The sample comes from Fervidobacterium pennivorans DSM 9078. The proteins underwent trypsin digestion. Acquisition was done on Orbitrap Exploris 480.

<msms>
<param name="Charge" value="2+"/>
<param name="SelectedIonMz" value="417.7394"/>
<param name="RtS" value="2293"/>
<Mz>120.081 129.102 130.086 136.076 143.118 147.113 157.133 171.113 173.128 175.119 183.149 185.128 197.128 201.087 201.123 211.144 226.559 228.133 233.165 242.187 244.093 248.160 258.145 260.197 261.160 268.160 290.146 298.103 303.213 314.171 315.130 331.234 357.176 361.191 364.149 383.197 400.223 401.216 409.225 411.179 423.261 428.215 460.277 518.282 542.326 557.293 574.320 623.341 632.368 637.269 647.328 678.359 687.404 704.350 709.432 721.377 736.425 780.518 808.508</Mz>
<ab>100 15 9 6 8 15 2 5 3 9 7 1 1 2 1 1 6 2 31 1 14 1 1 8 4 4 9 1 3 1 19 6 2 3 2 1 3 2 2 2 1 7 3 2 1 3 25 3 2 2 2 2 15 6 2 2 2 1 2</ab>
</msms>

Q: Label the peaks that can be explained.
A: 120.081 (imm(F)) | 129.102 (y1-H2O) | 130.086 (y1-NH3) | 147.113 (y1) | 157.133 (internal AI-CO) | 185.128 (internal AI) | 201.087 (internal EA) | 228.133 (internal LN) | 233.165 (a2) | 242.187 (y2-H2O) | 244.093 (internal NE) | 260.197 (y2) | 261.160 (b2) | 314.171 (internal EAI) | 315.130 (internal NEA) | 331.234 (y3) | 357.176 (internal LNE) | 409.225 (prec-NH3 2+) | 428.215 (internal LNEA) | 460.277 (y4) | 557.293 (y5-NH3) | 574.320 (y5) | 687.404 (y6)

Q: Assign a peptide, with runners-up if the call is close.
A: FLNEAIK
Probability: 0.99